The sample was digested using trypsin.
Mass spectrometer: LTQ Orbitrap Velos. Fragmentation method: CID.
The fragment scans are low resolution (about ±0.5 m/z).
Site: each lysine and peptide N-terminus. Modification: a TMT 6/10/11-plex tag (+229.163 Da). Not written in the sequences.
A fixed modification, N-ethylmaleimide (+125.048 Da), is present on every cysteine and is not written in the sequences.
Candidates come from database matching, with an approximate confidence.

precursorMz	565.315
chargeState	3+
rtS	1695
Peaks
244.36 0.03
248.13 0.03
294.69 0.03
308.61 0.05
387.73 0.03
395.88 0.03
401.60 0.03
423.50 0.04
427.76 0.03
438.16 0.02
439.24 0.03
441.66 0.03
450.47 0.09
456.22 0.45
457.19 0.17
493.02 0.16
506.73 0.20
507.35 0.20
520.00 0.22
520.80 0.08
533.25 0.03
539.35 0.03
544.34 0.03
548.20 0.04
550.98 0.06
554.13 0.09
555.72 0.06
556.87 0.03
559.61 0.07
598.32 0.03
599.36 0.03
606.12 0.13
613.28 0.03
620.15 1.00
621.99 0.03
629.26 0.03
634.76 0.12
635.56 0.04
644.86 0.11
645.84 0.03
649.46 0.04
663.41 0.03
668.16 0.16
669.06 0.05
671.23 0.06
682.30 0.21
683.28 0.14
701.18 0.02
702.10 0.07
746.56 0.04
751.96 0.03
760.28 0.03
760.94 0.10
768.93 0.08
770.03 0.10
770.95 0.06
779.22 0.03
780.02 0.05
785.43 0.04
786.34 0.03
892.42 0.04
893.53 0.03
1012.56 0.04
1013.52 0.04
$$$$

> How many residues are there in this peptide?
Peptide length = 12 residues.

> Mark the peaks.
456.22 [y4+] | 682.30 [y6+] | 892.42 [y8+] | 450.47 [b5++] | 1012.56 [b6+] | 506.73 [b6++] | 620.15 [b8++] | 668.16 [b9++] | 598.32 [b3-H2O+] | 599.36 [b3-NH3+] | 785.43 [b4-NH3+] | 457.19 [y4+ isotope] | 786.34 [b4-NH3+ isotope]

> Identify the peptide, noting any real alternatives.
TREWPLPEPPSR
Probability: 99%

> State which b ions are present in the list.
b5, b6, b8 and b9.

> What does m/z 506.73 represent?
You are looking at b6++ at m/z 506.73, which corresponds to the first 6 residues (TREWPL), charge 2+.

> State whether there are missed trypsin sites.
Total missed: 1 (after R2).

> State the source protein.
Lipase maturation factor 1 (Lmf1, Q3U3R4), residues 560 to 571.